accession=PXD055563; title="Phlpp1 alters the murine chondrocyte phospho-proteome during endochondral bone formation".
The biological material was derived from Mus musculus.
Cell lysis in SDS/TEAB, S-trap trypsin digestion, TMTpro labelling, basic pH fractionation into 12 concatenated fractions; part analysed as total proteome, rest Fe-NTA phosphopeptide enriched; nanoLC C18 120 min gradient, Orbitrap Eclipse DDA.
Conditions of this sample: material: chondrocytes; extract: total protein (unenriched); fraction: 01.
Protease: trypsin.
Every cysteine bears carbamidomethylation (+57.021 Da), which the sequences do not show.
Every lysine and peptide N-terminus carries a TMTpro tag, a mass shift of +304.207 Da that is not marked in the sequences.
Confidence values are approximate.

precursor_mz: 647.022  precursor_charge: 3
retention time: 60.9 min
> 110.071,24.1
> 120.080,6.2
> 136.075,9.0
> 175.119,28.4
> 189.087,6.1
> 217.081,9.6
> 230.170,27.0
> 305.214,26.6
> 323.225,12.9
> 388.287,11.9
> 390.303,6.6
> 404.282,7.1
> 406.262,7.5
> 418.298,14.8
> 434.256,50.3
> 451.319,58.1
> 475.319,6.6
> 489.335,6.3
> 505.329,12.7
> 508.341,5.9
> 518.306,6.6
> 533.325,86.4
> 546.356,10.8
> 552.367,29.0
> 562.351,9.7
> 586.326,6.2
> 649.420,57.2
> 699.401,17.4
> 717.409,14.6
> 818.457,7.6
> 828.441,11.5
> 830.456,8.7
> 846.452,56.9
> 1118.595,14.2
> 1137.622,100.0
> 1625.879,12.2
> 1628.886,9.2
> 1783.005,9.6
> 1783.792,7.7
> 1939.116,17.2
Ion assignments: 189.09 [internal-SE-CO], 217.08 [internal-SE], 305.21 [whole tag], 406.26 [a1], 434.26 [b1], 451.32 [y1], 505.33 [a2], 533.33 [b2], 552.37 [y2], 649.42 [y3], 699.40 [b4-H2O], 717.41 [b4], 818.46 [a5], 828.44 [b5-H2O], 846.45 [b5]
Candidates: {"EVPSEVSEEPTK": "99%"}
Modified residues: only the fixed ones; Formula: C72[13C]14H141N15[15N]4O30; Calculated monoisotopic mass: 1938.0443 Da; Intensity explained: 54%; From protein: Unconventional prefoldin RPB5 interactor (Uri1, Q3TLD5); Protein's organism: Mus musculus